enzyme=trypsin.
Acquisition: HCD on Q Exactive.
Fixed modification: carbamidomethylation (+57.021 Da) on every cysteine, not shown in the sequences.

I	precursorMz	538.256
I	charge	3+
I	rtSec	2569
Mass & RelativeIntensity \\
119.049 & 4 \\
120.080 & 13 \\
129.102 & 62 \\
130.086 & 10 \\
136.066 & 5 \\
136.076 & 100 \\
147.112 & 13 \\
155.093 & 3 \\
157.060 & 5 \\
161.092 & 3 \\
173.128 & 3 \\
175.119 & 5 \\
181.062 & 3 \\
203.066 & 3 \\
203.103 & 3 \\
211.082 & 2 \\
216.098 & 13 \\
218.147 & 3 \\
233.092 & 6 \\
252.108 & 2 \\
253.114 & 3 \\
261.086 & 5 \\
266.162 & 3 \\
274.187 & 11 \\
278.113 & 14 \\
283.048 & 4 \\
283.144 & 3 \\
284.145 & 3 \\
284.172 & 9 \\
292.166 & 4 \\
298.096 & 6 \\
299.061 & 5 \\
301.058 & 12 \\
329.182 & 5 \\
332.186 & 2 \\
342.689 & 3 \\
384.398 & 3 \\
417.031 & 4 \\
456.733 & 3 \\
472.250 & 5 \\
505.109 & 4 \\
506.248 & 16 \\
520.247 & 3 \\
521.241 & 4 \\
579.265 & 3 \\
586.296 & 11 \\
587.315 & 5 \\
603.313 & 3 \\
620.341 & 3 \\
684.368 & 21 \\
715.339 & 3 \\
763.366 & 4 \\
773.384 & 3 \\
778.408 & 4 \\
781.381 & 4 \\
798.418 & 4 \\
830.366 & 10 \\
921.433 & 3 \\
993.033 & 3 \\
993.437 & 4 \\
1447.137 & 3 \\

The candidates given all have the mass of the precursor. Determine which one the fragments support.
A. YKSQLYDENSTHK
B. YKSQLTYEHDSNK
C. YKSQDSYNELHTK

A fits best.

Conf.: very high
Peak annotations: y1-H2O 129.10, y1-NH3 130.09, imm(Y) 136.08, y1 147.11, y2-H2O 266.16, y2 284.17, b2 292.17, internal SQL 329.18, y4 472.25, y5 586.30, b5-NH3 603.31, b5 620.34, y6 715.34, y7 830.37, y8 993.44